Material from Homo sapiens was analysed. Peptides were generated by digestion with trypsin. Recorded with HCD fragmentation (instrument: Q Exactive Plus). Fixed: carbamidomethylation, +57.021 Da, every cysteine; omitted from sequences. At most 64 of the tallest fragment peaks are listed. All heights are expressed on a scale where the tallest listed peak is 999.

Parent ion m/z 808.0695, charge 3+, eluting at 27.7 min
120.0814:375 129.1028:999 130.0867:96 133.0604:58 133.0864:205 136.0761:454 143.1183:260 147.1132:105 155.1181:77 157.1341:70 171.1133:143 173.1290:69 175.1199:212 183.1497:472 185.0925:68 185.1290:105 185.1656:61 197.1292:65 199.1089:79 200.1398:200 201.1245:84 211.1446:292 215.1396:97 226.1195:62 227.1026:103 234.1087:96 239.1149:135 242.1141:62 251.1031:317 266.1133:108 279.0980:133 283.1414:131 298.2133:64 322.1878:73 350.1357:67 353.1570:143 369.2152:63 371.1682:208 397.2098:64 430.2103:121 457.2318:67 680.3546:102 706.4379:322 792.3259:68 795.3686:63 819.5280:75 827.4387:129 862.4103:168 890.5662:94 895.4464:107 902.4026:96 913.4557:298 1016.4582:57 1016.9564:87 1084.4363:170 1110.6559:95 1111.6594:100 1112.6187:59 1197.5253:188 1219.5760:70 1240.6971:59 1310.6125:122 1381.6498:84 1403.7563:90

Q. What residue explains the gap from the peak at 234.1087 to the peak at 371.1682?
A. With a residue mass of 137.0589, histidine (H) matches the gap of 137.0595.

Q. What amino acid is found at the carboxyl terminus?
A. N, asparagine.

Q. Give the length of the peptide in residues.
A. Length: 21 residues.

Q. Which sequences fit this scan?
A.
1. DYFGAHTYELLAKPGQFIHTN (99%)

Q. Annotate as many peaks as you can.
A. 136.0761 [imm(Y)] | 120.0814 [imm(F)] | 251.1031 [a2] | 913.4557 [y8] | 371.1682 [y3] | 1197.5253 [b10] | 1084.4363 [b9] | 353.1570 [y3-H2O] | 279.0980 [b2] | 283.1414 [int. PGQ] | 1310.6125 [b11] | 430.2103 [int. PGQF] | 895.4464 [y8-H2O] | 680.3546 [int. PGQFIH] | 234.1087 [y2] | 1381.6498 [b12] | 792.3259 [b7] | 457.2318 [y8²⁺] | 298.2133 [int. LLA] | 133.0604 [y1]

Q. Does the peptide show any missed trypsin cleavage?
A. Missed sites: 0.